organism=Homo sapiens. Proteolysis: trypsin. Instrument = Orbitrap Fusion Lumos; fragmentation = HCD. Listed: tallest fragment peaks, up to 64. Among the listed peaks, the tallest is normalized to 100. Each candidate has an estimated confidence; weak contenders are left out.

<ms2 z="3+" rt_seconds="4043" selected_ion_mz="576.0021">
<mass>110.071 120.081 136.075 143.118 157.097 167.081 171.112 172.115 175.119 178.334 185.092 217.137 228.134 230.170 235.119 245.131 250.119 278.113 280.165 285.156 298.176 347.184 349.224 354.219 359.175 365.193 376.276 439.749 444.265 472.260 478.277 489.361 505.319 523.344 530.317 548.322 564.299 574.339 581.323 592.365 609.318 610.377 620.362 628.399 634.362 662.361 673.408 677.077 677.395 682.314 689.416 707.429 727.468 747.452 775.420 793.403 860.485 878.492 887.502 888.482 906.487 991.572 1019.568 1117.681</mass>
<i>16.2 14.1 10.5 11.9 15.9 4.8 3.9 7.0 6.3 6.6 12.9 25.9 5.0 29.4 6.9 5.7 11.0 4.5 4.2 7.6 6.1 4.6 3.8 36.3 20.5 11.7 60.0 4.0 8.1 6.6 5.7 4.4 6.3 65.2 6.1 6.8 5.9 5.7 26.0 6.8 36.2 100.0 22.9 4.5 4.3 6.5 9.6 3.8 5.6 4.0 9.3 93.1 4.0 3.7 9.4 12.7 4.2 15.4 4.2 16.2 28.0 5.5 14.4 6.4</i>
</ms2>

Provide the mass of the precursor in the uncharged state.
It comes to 1724.984 Da, via (m/z − 1.00728) × 3.

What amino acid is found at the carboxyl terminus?
K = lysine.

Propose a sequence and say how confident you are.
1. MLNIHPSLLPSFK(tmt)	99%

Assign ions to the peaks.
376.28 = y1 +K(tmt), 523.34 = y2 +F, 610.38 = y3 +S, 707.43 = y4 +P, 354.22 = y4 2+, 1117.68 = y8, 245.13 = b2 +ML, 359.18 = b3 +N, 472.26 = b4 +I, 609.32 = b5 +H, 793.40 = b7 +PS, 906.49 = b8 +L, 1019.57 = b9 +L, 592.37 = y3-H2O, 689.42 = y4-H2O, 888.48 = b8-H2O, 217.14 = a2, 444.27 = a4, 581.32 = a5, 878.49 = a8, 991.57 = a9, 157.10 = internal PS-CO, 167.08 = internal PS-H2O, 185.09 = internal PS, 228.13 = internal LN, 235.12 = internal HP, 280.17 = internal PSL-H2O, 298.18 = internal PSL, 365.19 = internal NIH, 478.28 = internal LNIH, 110.07 = immonium H, 120.08 = immonium F, 230.17 = cleaved tag

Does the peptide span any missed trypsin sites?
No site was missed.

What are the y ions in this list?
y1, y2, y3, y4 and y8.

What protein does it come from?
Trifunctional purine biosynthetic protein adenosine-3 (GART, P22102), residues 911 to 923.